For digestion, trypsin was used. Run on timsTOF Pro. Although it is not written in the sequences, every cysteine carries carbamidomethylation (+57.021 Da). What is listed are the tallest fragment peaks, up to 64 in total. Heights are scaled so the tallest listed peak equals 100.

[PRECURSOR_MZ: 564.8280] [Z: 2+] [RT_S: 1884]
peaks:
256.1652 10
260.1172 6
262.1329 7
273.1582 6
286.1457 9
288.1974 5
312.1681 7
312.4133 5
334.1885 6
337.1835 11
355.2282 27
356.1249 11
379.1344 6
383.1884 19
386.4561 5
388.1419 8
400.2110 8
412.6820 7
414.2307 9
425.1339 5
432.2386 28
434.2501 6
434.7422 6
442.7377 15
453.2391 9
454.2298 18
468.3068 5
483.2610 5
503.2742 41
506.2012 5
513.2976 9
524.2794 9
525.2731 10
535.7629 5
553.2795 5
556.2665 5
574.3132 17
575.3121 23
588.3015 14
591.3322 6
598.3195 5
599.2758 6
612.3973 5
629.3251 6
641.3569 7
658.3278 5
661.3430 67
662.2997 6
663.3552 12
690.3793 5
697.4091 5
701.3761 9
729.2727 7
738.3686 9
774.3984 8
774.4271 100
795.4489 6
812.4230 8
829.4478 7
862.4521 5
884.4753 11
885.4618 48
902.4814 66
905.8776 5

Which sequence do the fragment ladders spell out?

The precursor's neutral mass is 1127.641 Da, given m/z 564.8280 and charge 2+.

y ions in order from the C-terminus, measured from water plus a proton (19.018):
y2 262.1329: +243.1151 = a gap that fits D + K, or G + W, or R + S (order open)
y4 432.2386: +170.1057 = a gap that fits A + V, or G + L/I (order open)
y5 503.2742: +71.0356 = A
y6 574.3132: +71.0390 = A
y7 661.3430: +87.0298 = S
y8 774.4271: +113.0841 = L/I
y9 902.4814: +128.0543 = Q
Interval from the last y ion to the full peptide (MH+): 226.17 = tentatively L/I + L/I

b series, read from the N-terminus, beginning at a proton (1.007):
b? 355.2282: +354.2209 = a gap of unknown composition
b? 468.3068: +113.0786 = L/I
b? 697.4091: +229.1023 = a gap that fits Q + T (order open)

Reading, N- to C-terminus: [226.17 Da]QLSAA[170.1057 Da][243.1151 Da] (unresolved stretches are given as masses). Leu and Ile weigh the same, so both are written L.

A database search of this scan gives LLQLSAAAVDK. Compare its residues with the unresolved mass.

The gap of 226.17 is LL, calculated 226.168.
The gap of 170.1057 is AV, calculated 170.106.
The gap of 243.1151 is DK, calculated 243.122.
The whole peptide comes to 1127.655 Da, against 1127.641 measured.

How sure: 99%
Matched peaks: y2 at 262.1329, y4 at 432.2386, y5 at 503.2742, y6 at 574.3132, y7 at 661.3430, y8 at 774.4271, y9 at 902.4814, b3 at 355.2282, b4 at 468.3068, b7 at 697.4091, y4-H2O at 414.2307, y9-H2O at 884.4753, y9-NH3 at 885.4618, y9-H2O(2+) at 442.7377, internal-QLSA at 400.2110